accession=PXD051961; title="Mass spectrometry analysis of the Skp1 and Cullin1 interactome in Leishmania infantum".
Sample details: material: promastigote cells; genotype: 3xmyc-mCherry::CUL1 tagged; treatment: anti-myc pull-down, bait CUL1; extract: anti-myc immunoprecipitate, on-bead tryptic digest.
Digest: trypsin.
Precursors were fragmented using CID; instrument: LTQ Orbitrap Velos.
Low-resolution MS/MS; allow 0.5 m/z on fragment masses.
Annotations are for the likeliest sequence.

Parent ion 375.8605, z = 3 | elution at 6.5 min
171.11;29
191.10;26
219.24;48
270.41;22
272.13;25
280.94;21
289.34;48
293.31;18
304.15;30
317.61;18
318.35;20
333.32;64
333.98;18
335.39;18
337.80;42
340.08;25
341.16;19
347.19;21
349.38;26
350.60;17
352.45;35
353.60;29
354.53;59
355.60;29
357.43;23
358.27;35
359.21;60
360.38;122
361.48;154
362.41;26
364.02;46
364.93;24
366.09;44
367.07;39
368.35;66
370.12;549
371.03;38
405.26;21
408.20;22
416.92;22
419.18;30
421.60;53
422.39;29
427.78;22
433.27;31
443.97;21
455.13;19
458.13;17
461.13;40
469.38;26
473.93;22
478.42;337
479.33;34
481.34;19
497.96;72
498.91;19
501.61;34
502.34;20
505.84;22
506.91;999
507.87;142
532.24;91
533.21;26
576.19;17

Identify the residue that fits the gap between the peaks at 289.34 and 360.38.
They sit 71.04 apart, and that matches alanine (A) (residue mass 71.04).

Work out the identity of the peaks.
289.34 -> y2 +NR | 360.38 -> y3 +A | 478.42 -> y8^2 | 506.91 -> y9^2 +G | 370.12 -> precursor-18^3

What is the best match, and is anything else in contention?
1. LGIHEDTANR, 0.99

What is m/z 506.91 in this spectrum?
The peak at m/z 506.91 is y9^2: the last 9 residues (GIHEDTANR), charge 2+.

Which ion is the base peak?
m/z 506.91 corresponds to y9^2, i.e. the last 9 residues (GIHEDTANR), charge 2+.

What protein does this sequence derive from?
Heat_shock_protein_83-17 (LINF_330009000, A0A6L0XP88), residues 419 to 428; it is shared, with other genes numbering 2.

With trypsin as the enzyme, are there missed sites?
None present.